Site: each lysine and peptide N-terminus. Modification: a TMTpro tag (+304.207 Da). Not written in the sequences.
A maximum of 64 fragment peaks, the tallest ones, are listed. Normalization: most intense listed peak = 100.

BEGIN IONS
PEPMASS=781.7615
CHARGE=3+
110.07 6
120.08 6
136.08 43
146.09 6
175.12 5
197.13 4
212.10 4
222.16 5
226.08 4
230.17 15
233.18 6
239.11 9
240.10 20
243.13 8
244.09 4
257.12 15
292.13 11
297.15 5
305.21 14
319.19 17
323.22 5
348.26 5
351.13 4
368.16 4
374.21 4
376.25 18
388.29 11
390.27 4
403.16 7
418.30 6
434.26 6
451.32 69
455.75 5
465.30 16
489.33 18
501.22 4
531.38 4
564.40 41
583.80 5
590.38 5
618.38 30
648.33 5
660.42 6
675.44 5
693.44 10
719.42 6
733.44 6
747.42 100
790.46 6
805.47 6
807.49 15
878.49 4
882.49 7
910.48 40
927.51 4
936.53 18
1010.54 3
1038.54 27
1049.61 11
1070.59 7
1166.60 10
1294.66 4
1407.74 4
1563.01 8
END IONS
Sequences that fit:
1) ALEEYQQQLENELK: very high
Elemental formula: C91[13C]14H169N21[15N]4O34
Calculated monoisotopic mass: 2342.2615 Da
Bond coverage: 13 of 13
Species: Mus musculus
Neutral mass: 2342.263 Da
Interpreted peaks: 747.42 b4; 451.32 y1; 136.08 immonium Y; 564.40 y2; 910.48 b5; 618.38 b3; 1038.54 b6; 376.25 b1; 936.53 y5; 489.33 b2; 257.12 internal-QQ; 807.49 y4; 305.21 intact tag; 292.13 internal-YQ; 1049.61 y6; 1166.60 b7; 693.44 y3; 243.13 internal-LE; 882.49 a5; 790.46 y4-17; 719.42 a4; 675.44 y3-18; 590.38 a3; 348.26 a1; 226.08 internal-EN-18; 1407.74 b9; 244.09 internal-EN; 1294.66 b8; 1010.54 a6

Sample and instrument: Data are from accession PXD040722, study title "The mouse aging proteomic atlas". Biological source: Mus musculus. Proteins were proteolysed with trypsin. Spectra were acquired on Orbitrap Fusion Lumos.